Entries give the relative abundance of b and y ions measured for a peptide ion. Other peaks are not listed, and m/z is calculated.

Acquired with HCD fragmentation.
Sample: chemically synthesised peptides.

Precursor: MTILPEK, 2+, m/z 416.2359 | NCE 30
147.11 [8.77] y1
233.10 [11.76] b2
276.16 [4.74] y2
346.18 [2.20] b3
350.72 [0.50] y6^2
373.21 [100.00] y3
486.29 [26.68] y4
599.38 [20.79] y5
700.42 [29.17] y6

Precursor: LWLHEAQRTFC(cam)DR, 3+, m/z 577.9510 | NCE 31
175.12 [15.52] y1
300.17 [26.76] b2
413.25 [1.77] b3
427.70 [1.02] y6^2
450.18 [1.02] y3
491.73 [1.18] y7^2
527.25 [11.77] y8^2
550.31 [3.03] b4
568.30 [2.64] b9^2
591.77 [27.00] y9^2
660.30 [74.85] y10^2
679.36 [1.19] b5
698.29 [1.38] y5
716.84 [100.00] y11^2
779.37 [1.65] b12^2
809.88 [18.25] y12^2

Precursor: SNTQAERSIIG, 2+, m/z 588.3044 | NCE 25
189.12 [49.32] y2
202.08 [16.02] b2
302.21 [1.07] y3
303.13 [7.97] b3
389.24 [0.90] y4
394.19 [2.38] b7^2
431.19 [2.99] b4
437.24 [1.13] y8^2
437.70 [16.11] b8^2
487.77 [8.73] y9^2
494.25 [18.41] b9^2
502.23 [3.81] b5
545.34 [6.79] y5
550.79 [12.30] b10^2
631.27 [1.20] b6
674.38 [13.82] y6
745.42 [32.23] y7
787.37 [5.43] b7
873.48 [14.99] y8
874.40 [18.37] b8
974.53 [16.30] y9
987.49 [100.00] b9

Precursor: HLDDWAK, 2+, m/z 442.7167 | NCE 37
147.11 [75.88] y1
218.15 [55.86] y2
251.15 [100.00] b2
334.15 [1.79] b5^2
366.18 [25.37] b3
404.23 [26.71] y3
481.20 [90.28] b4
519.26 [13.45] y4
634.28 [15.66] y5
667.28 [18.60] b5
738.32 [3.46] b6
747.37 [15.66] y6

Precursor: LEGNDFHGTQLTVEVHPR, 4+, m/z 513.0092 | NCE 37
175.12 [16.20] y1
205.12 [9.58] y3^2
243.13 [22.22] b2
254.65 [7.20] y4^2
272.17 [58.79] y2
368.71 [3.49] y6^2
409.23 [34.35] y3
419.23 [2.75] y7^2
508.30 [65.09] y4
550.24 [2.14] b10^2
637.34 [100.00] y5
736.41 [74.12] y6
837.46 [66.26] y7
950.54 [11.93] y8
971.42 [2.89] b9
1099.48 [6.85] b10
1236.67 [2.59] y11

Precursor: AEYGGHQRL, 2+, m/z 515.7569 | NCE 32
201.09 [42.53] b2
277.16 [10.93] y4^2
288.20 [8.73] y2
305.67 [10.52] y5^2
334.19 [31.47] y6^2
364.15 [2.42] b3
415.72 [86.82] y7^2
416.26 [15.95] y3
450.21 [4.71] b8^2
480.24 [11.27] y8^2
553.32 [15.12] y4
610.34 [24.38] y5
615.25 [2.70] b6
667.36 [100.00] y6
743.31 [1.37] b7
830.43 [93.60] y7
959.47 [4.60] y8

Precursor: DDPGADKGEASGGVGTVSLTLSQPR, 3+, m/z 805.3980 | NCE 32
175.12 [8.74] y1
231.06 [3.58] b2
272.17 [37.82] y2
328.11 [1.65] b3
385.14 [2.99] b4
400.23 [16.87] y3
456.17 [4.23] b5
487.26 [38.67] y4
579.24 [9.62] b13^2
600.35 [32.20] y5
628.77 [3.96] b14^2
657.28 [5.51] b15^2
699.29 [7.79] b7
701.39 [72.51] y6
707.81 [6.54] b16^2
800.86 [2.65] b18^2
814.48 [31.03] y7
901.51 [100.00] y8
956.40 [4.98] b10
964.47 [1.64] b21^2
1000.58 [20.84] y9
1043.43 [4.52] b11
1100.45 [4.28] b12
1157.47 [19.13] b13
1256.54 [9.08] b14
1313.56 [2.67] b15

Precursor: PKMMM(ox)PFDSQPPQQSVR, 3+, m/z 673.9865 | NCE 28
175.12 [3.92] y1
226.15 [1.75] b2
357.70 [6.78] y6^2
361.22 [3.20] y3
406.22 [98.54] y7^2
488.24 [0.78] b4
489.28 [3.14] y4
497.71 [10.57] b8^2
541.23 [4.33] b9^2
605.26 [12.67] b10^2
617.34 [3.54] y5
635.27 [16.24] b5
693.34 [4.20] y12^2
714.39 [29.74] y6
811.44 [100.00] y7
879.39 [1.55] b7
939.50 [1.67] y8
994.42 [7.15] b8
1026.53 [1.46] y9
1081.45 [3.22] b9
1141.56 [2.73] y10
1209.51 [16.49] b10

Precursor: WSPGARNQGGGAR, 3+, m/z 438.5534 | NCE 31
175.12 [3.94] y1
274.12 [4.41] b2
303.18 [0.72] y3
360.20 [2.08] y4
408.22 [0.82] y8^2
417.22 [4.51] y5
443.73 [3.16] y9^2
472.24 [30.08] y10^2
520.77 [100.00] y11^2
545.28 [1.02] y6
564.29 [24.98] y12^2
659.32 [2.11] y7
769.37 [0.45] b7

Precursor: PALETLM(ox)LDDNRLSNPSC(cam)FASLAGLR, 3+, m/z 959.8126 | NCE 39
169.10 [100.00] b2
175.12 [33.20] y1
282.18 [30.64] b3
288.20 [3.19] y2
345.22 [6.23] y3
411.22 [13.71] b4
416.26 [8.04] y4
497.76 [1.88] y9^2
512.27 [5.64] b5
529.35 [6.37] y5
616.38 [11.49] y6
687.41 [10.89] y7
793.40 [2.45] b14^2
824.93 [2.32] y15^2
834.48 [9.87] y8
881.95 [53.81] y16^2
939.47 [27.47] y17^2
994.51 [12.85] y9
996.98 [6.87] y18^2
1053.52 [10.16] y19^2
1081.55 [8.77] y10
1178.60 [28.15] y11
1267.11 [10.90] b23^2
1292.64 [6.09] y12
1379.67 [10.32] y13
1492.76 [6.09] y14

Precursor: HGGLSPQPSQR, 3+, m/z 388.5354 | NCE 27
175.12 [7.66] y1
195.09 [6.25] b2
244.13 [11.51] y4^2
252.11 [5.46] b3
275.14 [1.98] b6^2
356.69 [1.42] y6^2
365.19 [9.59] b4
390.21 [7.37] y3
452.23 [52.10] b5
487.26 [100.00] y4
549.28 [2.04] b6
615.32 [2.45] y5
677.34 [3.32] b7
712.37 [1.80] y6